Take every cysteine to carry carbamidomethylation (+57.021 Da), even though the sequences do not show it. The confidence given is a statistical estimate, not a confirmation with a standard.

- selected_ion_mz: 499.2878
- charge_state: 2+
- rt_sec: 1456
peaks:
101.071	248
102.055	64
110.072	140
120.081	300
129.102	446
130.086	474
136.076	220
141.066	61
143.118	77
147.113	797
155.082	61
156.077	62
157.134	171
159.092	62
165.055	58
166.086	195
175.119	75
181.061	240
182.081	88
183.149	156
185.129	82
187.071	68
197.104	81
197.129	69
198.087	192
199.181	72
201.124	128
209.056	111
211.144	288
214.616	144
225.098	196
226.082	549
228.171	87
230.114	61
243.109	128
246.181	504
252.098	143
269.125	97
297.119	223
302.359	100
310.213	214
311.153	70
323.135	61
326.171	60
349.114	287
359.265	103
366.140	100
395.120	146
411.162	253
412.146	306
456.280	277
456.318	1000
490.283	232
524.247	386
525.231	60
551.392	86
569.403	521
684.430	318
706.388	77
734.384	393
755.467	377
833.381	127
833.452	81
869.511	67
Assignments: y1 +K (147.11), y2 +V (246.18), y3 +L (359.27), y4 +P (456.32), y5 +L (569.40), y6 +D (684.43), y7 +A (755.47), y8 +N (869.51), b2 +QN (243.11), y1-H2O (129.10), y1-NH3 (130.09), y2-H2O (228.17), b2-H2O (225.10), b2-NH3 (226.08), b3-NH3 (297.12), b4-H2O (411.16), b4-NH3 (412.15), b5-H2O (524.25), b5-NH3 (525.23), b7-H2O (734.38), b8-H2O (833.45), a1 (101.07), parent-H2O^2 (490.28), int(LP-CO) (183.15), int(AD) (187.07), int(LP) (211.14), int(PLV) (310.21), int(DLP) (326.17)
Call: QNADLPLVK
Confidence: very high, 99%
Competing matches: -
Calculated monoisotopic mass: 996.5604 Da | Intensity explained: 66% | Cleavages seen: 8 of 8 | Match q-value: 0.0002 | Neutral mass: 996.561 Da | Cleavage: one end was not made by the enzyme

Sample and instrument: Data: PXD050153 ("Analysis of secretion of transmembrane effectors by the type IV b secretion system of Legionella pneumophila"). Sample origin: Legionella pneumophila. Digestion protease: trypsin. Fragmentation: HCD; instrument: Q Exactive.